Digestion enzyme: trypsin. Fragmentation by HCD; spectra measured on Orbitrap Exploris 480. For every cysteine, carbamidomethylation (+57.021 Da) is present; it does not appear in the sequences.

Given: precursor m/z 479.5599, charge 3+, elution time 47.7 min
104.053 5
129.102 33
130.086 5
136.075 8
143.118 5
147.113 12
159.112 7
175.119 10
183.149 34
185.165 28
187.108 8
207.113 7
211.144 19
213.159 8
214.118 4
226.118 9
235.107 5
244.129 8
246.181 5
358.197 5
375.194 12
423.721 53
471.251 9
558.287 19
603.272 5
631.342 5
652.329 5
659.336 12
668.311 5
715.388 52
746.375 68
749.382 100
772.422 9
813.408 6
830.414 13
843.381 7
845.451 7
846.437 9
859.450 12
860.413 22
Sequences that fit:
1) TGDRPEDYAADVK	90%
Elemental formula: C60H93N17O24 | Calculated mass: 1435.6579 Da | Explained intensity: 10% | Cleavages seen: 3 of 12 | Neutral mass: 1435.658 Da
Fragment matches:
104.053 5 unassigned
129.102 33 y1-H2O
130.086 5 y1-NH3
136.075 8 imm Y
143.118 5 unassigned
147.113 12 y1
159.112 7 unassigned
175.119 10 unassigned
183.149 34 unassigned
185.165 28 unassigned
187.108 8 unassigned
207.113 7 unassigned
211.144 19 unassigned
213.159 8 unassigned
214.118 4 unassigned
226.118 9 unassigned
235.107 5 unassigned
244.129 8 unassigned
246.181 5 y2
358.197 5 unassigned
375.194 12 unassigned
423.721 53 unassigned
471.251 9 unassigned
558.287 19 unassigned
603.272 5 unassigned
631.342 5 unassigned
652.329 5 unassigned
659.336 12 unassigned
668.311 5 y12^2+
715.388 52 unassigned
746.375 68 unassigned
749.382 100 unassigned
772.422 9 unassigned
813.408 6 unassigned
830.414 13 unassigned
843.381 7 unassigned
845.451 7 unassigned
846.437 9 unassigned
859.450 12 unassigned
860.413 22 unassigned